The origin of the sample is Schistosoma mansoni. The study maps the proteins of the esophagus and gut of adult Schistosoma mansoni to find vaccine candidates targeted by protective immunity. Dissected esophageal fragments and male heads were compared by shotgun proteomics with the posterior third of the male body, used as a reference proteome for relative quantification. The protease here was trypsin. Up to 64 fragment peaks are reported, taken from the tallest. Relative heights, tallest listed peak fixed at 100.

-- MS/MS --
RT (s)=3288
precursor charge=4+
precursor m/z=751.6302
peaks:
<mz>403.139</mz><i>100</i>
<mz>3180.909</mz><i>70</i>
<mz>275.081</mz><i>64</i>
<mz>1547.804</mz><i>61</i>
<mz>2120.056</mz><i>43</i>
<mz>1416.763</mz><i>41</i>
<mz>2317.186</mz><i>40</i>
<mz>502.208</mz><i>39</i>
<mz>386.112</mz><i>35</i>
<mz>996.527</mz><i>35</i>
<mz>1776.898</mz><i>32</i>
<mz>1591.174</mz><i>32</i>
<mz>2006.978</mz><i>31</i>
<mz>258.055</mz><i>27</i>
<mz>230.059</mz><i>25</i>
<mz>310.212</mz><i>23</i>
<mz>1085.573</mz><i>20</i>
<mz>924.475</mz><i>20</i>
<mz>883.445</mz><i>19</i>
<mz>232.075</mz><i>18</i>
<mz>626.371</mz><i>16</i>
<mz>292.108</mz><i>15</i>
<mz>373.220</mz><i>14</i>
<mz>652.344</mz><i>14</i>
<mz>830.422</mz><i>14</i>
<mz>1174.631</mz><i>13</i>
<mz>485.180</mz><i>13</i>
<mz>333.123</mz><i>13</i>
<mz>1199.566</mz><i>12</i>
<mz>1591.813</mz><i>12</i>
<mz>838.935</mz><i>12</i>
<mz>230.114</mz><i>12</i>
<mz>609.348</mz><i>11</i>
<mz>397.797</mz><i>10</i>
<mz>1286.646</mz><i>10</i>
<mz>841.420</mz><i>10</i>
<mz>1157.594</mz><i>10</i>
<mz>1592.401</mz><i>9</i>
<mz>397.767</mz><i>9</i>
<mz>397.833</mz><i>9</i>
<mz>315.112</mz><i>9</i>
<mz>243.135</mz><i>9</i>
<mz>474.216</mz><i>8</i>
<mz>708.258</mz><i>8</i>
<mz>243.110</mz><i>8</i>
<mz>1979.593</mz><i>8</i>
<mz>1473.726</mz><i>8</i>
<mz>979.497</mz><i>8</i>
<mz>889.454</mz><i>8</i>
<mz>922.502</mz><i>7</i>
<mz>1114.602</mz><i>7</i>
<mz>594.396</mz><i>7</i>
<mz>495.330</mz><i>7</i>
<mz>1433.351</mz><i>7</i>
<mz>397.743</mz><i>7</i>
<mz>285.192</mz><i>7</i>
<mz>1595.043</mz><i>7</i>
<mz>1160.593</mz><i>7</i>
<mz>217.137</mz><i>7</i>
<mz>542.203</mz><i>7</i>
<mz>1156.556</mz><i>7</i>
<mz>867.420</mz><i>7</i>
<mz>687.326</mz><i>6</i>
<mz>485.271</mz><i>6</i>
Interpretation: C(+57.02)NQVGKPVIC(+57.02)ATQMLESMTTKPRPTR, 99%
Mods: carbamidomethylation on C1 and carbamidomethylation on C10 | Calculated monoisotopic mass: 3002.4922 Da | Share of listed intensity explained: 62% | Species: Schistosoma mansoni | Residues whose order the peaks leave open: C1-N2, G5-K6, P7-V8, T12-Q13, S17-K21, P22-R23, P24-R26
Annotated peaks:
373.220 y3 +PTR
626.371 y5 +PR
1174.631 y10
652.344 y11 2+ +E
1416.763 y12 +L
1547.804 y13 +M
1776.898 y15 +TQ
924.475 y16 2+ +A
2317.186 y20
275.081 b2 +C(+57.02)N
403.139 b3 +Q
502.208 b4 +V
687.326 b6 +GK
883.445 b8 +PV
996.527 b9 +I
1156.556 b10 +C(+57.02)
609.348 y5-NH3
1286.646 y11-NH3
258.055 b2-NH3
386.112 b3-NH3
485.180 b4-NH3
542.203 b5-NH3
979.497 b9-NH3
474.216 a4
230.114 internal-TQ
232.075 internal-C(+57.02)A
243.110 internal-NQ
243.135 internal-LE
285.192 internal-VGK
310.212 internal-PVI
315.112 internal-C(+57.02)AT-H2O
333.123 internal-C(+57.02)AT